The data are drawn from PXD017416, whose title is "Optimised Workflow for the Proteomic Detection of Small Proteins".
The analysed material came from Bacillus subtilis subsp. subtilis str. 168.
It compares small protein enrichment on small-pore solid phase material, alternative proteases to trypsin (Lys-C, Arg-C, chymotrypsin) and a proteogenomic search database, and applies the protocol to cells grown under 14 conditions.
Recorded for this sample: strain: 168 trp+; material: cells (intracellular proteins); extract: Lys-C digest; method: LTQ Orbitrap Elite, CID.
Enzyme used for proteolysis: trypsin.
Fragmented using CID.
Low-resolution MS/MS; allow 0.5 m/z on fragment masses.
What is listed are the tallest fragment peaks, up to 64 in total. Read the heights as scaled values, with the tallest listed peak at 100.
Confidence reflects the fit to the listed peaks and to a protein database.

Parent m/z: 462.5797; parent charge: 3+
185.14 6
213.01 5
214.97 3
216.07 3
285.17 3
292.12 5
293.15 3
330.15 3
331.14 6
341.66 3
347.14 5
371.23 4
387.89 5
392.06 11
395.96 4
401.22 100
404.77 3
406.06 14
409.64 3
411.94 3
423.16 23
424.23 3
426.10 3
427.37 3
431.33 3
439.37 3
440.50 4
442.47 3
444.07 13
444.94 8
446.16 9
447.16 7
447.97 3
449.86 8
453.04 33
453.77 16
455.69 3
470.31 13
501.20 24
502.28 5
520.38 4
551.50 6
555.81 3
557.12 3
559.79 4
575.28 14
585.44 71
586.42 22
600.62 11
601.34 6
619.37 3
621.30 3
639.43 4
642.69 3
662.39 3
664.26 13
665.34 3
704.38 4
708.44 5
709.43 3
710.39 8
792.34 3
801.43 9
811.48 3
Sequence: RITVDPEEVAEK [almost certain, 99%]
Modified residues: none; Formula: C59H100N16O22; Monoisotopic mass: 1384.7198 Da; Error: -1.8 ppm; Intensity explained: 48%; Bonds covered: 8 of 11; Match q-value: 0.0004; Order not fixed by the main ion series: R1-T3, E11-K12
Fragment annotation:
330.15	y3-NH3
341.66	b6(2+)
347.14	y3
371.23	b3
401.22	y7(2+)
406.06	b7(2+)
446.16	y4
470.31	b4
555.81	b10(2+)
575.28	y5
585.44	b5
586.42	b5 isotope
704.38	y6
801.43	y7
811.48	b7